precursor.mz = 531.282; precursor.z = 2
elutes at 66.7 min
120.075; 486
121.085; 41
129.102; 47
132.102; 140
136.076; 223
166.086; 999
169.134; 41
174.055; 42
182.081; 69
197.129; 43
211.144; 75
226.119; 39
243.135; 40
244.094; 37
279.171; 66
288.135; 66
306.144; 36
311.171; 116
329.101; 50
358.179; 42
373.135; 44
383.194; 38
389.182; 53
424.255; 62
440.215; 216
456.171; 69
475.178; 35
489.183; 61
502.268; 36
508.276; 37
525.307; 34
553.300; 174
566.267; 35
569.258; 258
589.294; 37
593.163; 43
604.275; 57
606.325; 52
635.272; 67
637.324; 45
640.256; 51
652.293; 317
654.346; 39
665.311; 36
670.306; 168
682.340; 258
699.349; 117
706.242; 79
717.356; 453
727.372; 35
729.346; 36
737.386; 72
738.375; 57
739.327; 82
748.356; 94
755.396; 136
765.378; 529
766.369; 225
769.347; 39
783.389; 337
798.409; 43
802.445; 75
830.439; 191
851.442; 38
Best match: LPVNEETLF 99%
Modifications: none; Calculated mass: 1060.5441 Da; Matched intensity: 49%; Bond coverage: 6 of 8; Protein: Pogo transposable element with ZNF domain (POGZ, Q7Z3K3); Position in protein: 1043-1051; Neutral mass: 1060.549 Da; Stretches of unproven order: L1-P2, V3-N4
Assigned peaks: [(166.086, "y1"), (211.144, "b2"), (279.171, "y2"), (311.171, "internal PVN"), (373.135, "internal NEE"), (424.255, "b4"), (440.215, "internal PVNE"), (525.307, "a5"), (553.300, "b5"), (569.258, "internal PVNEE"), (654.346, "a6"), (665.311, "b6-17"), (670.306, "internal PVNEET"), (682.340, "b6"), (755.396, "a7"), (765.378, "b7-18"), (766.369, "b7-17"), (783.389, "b7")]

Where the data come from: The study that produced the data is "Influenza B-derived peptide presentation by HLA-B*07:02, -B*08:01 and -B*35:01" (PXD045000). The sample originates from Homo sapiens. Experimental condition: strain: C1R.B*35:01; material: B-lymphoblastoid cells; genotype: transfected with HLA-B*35:01; treatment: uninfected; extract: HLA class I peptides immunopurified with W6/32 antibody; fraction: pool 6. Keep in mind that nobody digested this sample with a protease before measuring it. Spectra from Q Exactive.